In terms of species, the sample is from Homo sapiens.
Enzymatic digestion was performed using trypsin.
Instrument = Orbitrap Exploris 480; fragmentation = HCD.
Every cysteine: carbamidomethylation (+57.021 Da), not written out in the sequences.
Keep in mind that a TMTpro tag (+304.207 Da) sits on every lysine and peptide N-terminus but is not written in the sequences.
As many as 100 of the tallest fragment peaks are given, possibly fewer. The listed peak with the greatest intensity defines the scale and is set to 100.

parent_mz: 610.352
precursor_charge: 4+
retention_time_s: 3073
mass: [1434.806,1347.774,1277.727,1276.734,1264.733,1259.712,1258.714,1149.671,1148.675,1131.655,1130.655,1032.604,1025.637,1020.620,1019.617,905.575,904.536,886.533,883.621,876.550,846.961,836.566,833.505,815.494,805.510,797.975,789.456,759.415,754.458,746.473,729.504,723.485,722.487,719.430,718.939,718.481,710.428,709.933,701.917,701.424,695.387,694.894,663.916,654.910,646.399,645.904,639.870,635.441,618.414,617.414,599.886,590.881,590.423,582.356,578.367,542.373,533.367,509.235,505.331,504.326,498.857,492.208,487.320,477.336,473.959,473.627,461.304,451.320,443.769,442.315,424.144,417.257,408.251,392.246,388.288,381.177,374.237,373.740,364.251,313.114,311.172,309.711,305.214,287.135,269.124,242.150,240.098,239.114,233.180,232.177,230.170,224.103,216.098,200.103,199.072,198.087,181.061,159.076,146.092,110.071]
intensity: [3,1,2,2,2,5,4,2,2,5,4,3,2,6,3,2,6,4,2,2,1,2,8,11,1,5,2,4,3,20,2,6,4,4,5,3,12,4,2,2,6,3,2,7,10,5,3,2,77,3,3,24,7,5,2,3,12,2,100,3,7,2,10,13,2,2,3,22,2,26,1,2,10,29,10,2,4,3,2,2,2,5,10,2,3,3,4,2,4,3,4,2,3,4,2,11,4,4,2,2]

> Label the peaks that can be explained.
505.331,b2
618.414,b3
392.246,b1
442.315,y2²⁺
590.881,y5-H3PO4²⁺
451.320,y1
746.473,b4
477.336,a2
533.367,y4-H3PO4²⁺
198.087,int(QS-H2O)
815.494,b5-H2O
487.320,b2-H2O
305.214,tag ion
833.505,b5
498.857,y3²⁺
654.910,y6-H3PO4²⁺
590.423,a3
904.536,b6
695.387,y6-NH3²⁺
582.356,y4²⁺
718.939,y7-H3PO4²⁺
797.975,y9-H3PO4²⁺
759.415,y7-NH3²⁺
159.076,int(SA)
886.533,b6-H2O
200.103,int(AQ)
639.870,y5²⁺
242.150,int(IQ)
1032.604,b7
269.124,int(QSA-H2O)
694.894,y6-H2O²⁺
754.458,y8-H3PO4²⁺
718.481,a4
216.098,int(QS)
287.135,int(QSA)
876.550,a6
364.251,a1
883.621,y2
805.510,a5
846.961,y9²⁺

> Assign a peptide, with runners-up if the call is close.
SIIQSAQQDS(ph)IKK (almost certain)

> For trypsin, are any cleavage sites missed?
Count: 1. Location: after K12.